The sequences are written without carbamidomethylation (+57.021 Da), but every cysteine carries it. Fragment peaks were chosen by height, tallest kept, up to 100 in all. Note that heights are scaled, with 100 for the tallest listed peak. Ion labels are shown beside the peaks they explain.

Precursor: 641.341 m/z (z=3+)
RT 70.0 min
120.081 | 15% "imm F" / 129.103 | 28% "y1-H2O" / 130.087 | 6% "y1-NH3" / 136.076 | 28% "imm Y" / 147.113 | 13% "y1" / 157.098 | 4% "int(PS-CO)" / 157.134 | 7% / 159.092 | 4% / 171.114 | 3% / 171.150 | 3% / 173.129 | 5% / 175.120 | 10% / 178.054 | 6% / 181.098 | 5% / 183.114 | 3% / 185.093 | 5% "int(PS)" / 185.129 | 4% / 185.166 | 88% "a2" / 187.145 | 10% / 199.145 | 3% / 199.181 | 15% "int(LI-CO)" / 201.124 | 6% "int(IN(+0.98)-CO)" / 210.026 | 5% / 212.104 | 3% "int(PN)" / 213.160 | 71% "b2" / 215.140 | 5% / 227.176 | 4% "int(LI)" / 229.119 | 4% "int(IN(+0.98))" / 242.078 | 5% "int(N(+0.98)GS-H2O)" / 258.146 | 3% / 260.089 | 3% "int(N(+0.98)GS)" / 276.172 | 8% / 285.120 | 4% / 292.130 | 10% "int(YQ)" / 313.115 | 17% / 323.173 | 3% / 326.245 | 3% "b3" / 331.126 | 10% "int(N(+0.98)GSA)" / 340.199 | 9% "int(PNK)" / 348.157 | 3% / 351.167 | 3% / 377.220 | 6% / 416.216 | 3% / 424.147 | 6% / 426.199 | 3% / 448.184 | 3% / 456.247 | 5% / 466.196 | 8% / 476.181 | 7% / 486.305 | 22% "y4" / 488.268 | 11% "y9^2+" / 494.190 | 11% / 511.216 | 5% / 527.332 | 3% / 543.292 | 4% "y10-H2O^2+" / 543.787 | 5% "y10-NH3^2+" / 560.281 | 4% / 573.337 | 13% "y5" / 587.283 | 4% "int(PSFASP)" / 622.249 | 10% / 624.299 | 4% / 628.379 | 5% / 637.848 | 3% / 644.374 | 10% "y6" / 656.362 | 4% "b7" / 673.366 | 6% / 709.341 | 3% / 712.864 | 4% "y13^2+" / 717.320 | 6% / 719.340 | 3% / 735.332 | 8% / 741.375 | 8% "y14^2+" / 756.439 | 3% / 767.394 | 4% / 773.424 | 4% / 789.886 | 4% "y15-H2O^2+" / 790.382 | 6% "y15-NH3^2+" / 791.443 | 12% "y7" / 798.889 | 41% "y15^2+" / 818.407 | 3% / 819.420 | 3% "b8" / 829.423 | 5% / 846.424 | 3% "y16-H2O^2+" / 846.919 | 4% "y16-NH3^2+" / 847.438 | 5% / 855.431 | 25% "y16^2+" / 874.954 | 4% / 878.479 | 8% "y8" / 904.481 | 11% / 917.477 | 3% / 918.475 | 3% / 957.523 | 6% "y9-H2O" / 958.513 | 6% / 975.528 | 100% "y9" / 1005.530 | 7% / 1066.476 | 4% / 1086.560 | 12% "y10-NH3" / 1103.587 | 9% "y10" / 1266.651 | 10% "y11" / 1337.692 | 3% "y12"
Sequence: VLIN(+0.98)GSAYQPSFASPNKK [confident]
Elemental formula: C87H136N22O27; Calculated monoisotopic mass: 1920.9945 Da; Matched intensity: 70%; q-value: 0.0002; Source protein: Isoform A of Protein SON (SON, P18583-2); Residues: 2089-2106; Measured neutral mass: 1921.001 Da; Order taken from the database: V1-L2, P15-K17

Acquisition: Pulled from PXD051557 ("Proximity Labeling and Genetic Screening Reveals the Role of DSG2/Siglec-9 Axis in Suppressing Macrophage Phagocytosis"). Derived from Homo sapiens. Recorded for this sample: strain: A375 melanoma cell line; material: cells; extract: streptavidin enrichment of biotinylated proteins. Digestion protease: trypsin. The instrument in this experiment was Q Exactive; ions were fragmented by HCD.